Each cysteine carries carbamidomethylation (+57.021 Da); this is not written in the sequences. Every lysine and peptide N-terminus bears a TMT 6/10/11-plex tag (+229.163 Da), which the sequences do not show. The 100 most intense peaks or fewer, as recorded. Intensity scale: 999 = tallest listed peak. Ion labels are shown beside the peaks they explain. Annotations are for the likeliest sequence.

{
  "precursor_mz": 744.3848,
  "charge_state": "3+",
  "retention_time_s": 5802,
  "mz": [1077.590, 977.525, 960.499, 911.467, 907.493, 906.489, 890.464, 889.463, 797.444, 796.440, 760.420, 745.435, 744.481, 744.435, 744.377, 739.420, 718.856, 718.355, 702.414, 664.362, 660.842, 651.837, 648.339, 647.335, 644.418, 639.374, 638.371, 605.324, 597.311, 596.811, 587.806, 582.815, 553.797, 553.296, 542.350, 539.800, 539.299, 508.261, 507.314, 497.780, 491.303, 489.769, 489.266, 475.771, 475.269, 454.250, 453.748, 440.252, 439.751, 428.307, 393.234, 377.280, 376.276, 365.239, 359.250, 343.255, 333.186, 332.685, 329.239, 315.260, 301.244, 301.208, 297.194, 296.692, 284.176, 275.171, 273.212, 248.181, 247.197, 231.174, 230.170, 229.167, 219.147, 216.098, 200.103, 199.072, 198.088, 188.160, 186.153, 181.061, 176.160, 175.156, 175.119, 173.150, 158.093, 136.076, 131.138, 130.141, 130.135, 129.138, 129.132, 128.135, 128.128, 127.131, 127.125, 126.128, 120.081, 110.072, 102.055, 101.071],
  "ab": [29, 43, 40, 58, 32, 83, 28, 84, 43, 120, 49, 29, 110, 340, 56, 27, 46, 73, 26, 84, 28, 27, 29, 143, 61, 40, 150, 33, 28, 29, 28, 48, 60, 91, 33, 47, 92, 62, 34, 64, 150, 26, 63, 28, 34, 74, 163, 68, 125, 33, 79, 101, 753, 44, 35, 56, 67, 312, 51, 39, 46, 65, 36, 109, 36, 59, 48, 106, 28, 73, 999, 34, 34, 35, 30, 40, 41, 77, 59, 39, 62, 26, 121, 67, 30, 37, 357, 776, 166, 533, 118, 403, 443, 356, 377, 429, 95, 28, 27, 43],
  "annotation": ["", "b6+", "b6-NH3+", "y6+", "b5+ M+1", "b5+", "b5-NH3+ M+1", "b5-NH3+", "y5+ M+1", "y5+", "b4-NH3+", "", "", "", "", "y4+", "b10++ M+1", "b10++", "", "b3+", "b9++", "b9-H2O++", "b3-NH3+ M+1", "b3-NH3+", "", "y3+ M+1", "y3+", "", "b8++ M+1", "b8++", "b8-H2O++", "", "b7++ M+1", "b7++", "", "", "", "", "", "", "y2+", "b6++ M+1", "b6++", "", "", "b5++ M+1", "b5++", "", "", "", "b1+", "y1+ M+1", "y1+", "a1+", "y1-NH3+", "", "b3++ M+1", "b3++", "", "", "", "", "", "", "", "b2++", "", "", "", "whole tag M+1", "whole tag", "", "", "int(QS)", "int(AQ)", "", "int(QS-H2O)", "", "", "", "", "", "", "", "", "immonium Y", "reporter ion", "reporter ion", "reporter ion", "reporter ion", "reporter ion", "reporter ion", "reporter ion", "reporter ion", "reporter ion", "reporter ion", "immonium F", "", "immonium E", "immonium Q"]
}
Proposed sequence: YRDLEAQSQDGTFDK
P(correct): 0.99
Not ruled out: nothing close
Mods: only the fixed ones
Chemical formula: C91[13C]8H153N23[15N]2O33
Explained intensity: 77%
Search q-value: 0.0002
Neutral mass: 2230.133 Da
Order not fixed by the main ion series: L4-E5

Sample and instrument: For digestion, trypsin was used. Acquired on Q Exactive HF with HCD.